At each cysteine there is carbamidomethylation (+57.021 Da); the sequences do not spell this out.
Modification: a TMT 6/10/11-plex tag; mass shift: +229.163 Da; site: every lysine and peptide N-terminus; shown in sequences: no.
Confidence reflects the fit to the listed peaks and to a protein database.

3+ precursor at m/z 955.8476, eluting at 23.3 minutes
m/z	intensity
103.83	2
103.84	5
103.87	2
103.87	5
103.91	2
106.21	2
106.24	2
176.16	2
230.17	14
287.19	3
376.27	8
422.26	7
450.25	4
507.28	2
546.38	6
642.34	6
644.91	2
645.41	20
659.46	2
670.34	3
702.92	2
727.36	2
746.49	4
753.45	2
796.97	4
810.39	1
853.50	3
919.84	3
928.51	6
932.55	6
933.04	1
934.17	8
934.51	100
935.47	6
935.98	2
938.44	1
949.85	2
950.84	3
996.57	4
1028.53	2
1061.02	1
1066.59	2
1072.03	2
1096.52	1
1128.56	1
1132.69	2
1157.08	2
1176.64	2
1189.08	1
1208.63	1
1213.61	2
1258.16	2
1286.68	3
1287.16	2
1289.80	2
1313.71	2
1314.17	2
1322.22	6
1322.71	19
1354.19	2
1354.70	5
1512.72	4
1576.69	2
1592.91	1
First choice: GYGYGM[+15.9949]GAGTLSTDKGESLGIK (firm)
PTMs: oxidation on M6
Theoretical neutral mass: 2864.5198 Da
Explained intensity: 66%
Cleavages seen: 17 of 21
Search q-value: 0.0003
Protein match: Cysteine and glycine-rich protein 1 (CSRP1, P67966)
Residues: 70-91
Protein's organism: Gallus gallus
Neutral mass: 2864.521 Da
Residues the ladder does not order: G7-T10, G16-E17
Fragment assignments: whole tag 230.17, b1 287.19, y1 376.27, a2 422.26, b2 450.25, b3 507.28, y3 546.38, a4 642.34, y8^2 645.41, y4 659.46, b4 670.34, y9^2 702.92, b5 727.36, y5 746.49, y10^2 753.45, y11^2 796.97, b6-CH4SO 810.39, y12^2 853.50, y7 932.55, precursor-CH4SO^3 934.51, precursor-H2O^3 949.85, y16^2 996.57, b10-CH4SO 1096.52, y20-CH4SO^2 1176.64, b20^2 1189.08, y20^2 1208.63, y8 1289.80, b14-CH4SO 1512.72, b14 1576.69, y11 1592.91

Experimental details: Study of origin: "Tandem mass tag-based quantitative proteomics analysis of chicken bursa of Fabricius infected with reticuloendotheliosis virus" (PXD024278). Material from Gallus gallus was analysed. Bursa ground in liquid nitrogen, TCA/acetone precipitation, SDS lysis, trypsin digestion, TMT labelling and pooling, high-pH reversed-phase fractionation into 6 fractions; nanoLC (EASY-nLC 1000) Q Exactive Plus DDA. Enzyme: trypsin. Instrument: Q Exactive Plus (fragmentation by HCD).